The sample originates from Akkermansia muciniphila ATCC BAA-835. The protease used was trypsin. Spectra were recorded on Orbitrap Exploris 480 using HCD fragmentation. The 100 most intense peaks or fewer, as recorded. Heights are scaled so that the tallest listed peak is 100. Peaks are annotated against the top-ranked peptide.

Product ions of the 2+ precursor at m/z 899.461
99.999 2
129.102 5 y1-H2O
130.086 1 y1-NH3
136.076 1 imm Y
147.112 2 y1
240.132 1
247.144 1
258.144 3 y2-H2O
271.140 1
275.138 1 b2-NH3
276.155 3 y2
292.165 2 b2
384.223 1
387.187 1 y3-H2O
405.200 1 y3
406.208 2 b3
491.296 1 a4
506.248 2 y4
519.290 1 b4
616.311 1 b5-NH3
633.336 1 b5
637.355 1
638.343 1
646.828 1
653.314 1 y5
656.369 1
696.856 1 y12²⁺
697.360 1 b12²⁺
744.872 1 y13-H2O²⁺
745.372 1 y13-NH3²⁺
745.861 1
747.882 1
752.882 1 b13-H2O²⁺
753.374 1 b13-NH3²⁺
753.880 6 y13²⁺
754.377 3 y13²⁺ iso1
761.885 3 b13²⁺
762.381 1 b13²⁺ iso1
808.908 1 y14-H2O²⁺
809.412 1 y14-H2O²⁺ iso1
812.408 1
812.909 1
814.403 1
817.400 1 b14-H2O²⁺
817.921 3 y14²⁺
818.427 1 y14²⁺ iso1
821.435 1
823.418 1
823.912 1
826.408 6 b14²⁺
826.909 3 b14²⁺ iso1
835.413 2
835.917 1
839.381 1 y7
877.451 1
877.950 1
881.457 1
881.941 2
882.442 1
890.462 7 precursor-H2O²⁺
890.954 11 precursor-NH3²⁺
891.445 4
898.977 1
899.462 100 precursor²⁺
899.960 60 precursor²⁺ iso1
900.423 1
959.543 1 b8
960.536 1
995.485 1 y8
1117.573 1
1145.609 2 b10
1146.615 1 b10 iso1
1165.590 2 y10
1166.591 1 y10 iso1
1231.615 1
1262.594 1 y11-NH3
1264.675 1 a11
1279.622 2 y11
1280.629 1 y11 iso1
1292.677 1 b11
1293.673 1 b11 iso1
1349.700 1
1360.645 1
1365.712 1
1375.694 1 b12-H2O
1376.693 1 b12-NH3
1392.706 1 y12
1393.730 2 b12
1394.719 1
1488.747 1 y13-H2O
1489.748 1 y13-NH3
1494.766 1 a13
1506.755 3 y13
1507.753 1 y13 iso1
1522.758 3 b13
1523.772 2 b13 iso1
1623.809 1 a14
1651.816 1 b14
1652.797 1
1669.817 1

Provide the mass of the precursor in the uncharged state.
Computed: 1796.907 Da. Method: (m/z − 1.00728) × 2.

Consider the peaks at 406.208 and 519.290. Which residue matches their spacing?
A gap of 113.082 fits leucine or isoleucine (L/I), residue mass 113.084.

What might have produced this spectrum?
{"YKNLNGLRGEFTEEK": "confident"}

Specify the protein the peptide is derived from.
Uncharacterized protein (Amuc_1229, B2URG9), residues 39 to 53.